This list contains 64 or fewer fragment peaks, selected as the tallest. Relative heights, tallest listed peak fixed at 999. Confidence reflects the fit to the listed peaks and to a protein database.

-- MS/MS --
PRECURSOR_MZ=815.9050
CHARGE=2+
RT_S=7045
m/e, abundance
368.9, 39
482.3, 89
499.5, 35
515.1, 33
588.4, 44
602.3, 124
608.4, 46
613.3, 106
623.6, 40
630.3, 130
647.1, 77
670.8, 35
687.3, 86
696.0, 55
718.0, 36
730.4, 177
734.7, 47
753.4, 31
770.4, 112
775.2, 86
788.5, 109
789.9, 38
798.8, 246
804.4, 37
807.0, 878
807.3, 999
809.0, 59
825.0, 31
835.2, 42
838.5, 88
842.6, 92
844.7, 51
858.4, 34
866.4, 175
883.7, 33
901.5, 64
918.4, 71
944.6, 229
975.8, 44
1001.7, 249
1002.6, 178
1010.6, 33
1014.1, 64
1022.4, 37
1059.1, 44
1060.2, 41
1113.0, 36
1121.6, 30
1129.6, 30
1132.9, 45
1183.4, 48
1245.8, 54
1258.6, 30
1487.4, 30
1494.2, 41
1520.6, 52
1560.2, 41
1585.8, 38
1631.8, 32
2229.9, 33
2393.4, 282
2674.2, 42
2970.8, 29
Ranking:
* QEQLMGTIQNDILK [99%]
Source protein: methylmalonyl-CoA mutase (sbm, A0A975BQT2)
Location: 179-192
Protein's organism: Desulfonema magnum
Observed mass: 1629.795 Da
Residues whose order the peaks leave open: Q1-Q3, N10-D11, I12-K14
Fragment annotation:
- 807.3: p-H2O(2+)
- 1001.7: y9
- 944.6: y8
- 1002.6: y9 iso1
- 730.4: y6
- 630.3: b5
- 602.3: y5
- 770.4: b7-H2O
- 788.5: b7
- 613.3: b5-NH3
- 482.3: b4-NH3
- 687.3: b6
- 901.5: b8
- 1245.8: y11
- 623.6: y11(2+)
- 499.5: b4
- 1258.6: b11

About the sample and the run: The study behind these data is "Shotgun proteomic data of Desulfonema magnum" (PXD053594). Sample: Desulfonema magnum str. Montpellier. Sample details: material: cells; medium: propionate; extract: whole-cell lysate, in-solution tryptic digest (shotgun). Proteins were cut into peptides with trypsin. MS instrument: Bruker Daltonics amaZon series. The fragment scans are low resolution (about ±0.5 m/z).